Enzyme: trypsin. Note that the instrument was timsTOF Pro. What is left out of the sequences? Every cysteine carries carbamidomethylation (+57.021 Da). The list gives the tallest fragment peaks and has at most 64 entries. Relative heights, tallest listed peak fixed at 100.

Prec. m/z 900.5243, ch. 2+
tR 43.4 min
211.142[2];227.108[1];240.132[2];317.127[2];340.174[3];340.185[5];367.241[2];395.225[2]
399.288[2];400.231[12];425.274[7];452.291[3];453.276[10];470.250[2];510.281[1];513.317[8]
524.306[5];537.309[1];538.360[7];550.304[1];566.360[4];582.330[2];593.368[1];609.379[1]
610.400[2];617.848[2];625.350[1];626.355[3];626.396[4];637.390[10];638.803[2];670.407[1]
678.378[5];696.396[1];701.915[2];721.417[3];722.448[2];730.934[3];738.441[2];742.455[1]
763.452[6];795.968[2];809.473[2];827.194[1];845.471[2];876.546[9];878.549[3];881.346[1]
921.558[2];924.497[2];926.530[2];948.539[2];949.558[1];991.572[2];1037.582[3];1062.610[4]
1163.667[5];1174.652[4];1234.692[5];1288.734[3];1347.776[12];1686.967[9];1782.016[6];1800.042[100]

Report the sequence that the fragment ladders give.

Precursor m/z = 900.5243, charge = 2+, neutral mass = 1799.034 Da.

With water plus a proton (19.018) as the starting point, the y ladder from the C-terminus reads:
y? 400.231: +381.213 = a stretch of undetermined residues
y? 513.317: +113.086 = L/I
y? 626.396: +113.079 = L/I
y? 763.452: +137.056 = H
y? 876.546: +113.094 = L/I
y? 991.572: +115.026 = D
y? 1062.610: +71.038 = A
y? 1163.667: +101.057 = T
y? 1234.692: +71.025 = A
y? 1347.776: +113.084 = L/I
y? 1686.967: +339.191 = a stretch of undetermined residues
Subtracting the last y ion from MH+: 113.07 = L/I

b series | from N-terminus | start H+ (1.007):
b2 211.142: +210.135 = a gap (could be L/I + P, in either order)
b3 340.185: +129.043 = E
b4 453.276: +113.091 = L/I
b5 566.360: +113.084 = L/I
b6 637.390: +71.030 = A
b7 738.441: +101.051 = T
b8 809.473: +71.032 = A
b9 924.497: +115.024 = D
b10 1037.582: +113.085 = L/I
b11 1174.652: +137.070 = H

Joining the ladders at b 211.142 and y 1686.967: 97.06 = P

Combined: LPELLATADLHLL[381.213 Da]. These steps give only the mass of each gap. Any L could be I.

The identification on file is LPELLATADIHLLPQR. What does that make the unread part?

PQR accounts for the 381.213 gap (calc. 381.212).
Peptide mass: 1799.031 Da (calculated).

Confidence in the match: 99%
Fragment annotation:
211.142	b2
340.185	b3
400.231	y3
425.274	a4
453.276	b4
513.317	y4
524.306	internal PELLA
538.360	a5
566.360	b5
582.330	y10^2
609.379	y5-17
617.848	y11^2
626.396	y5
637.390	b6
730.934	y13^2
738.441	b7
763.452	y6
809.473	b8
876.546	y7
924.497	b9
991.572	y8
1037.582	b10
1062.610	y9
1163.667	y10
1174.652	b11
1234.692	y11
1347.776	y12
1686.967	y15
1800.042	p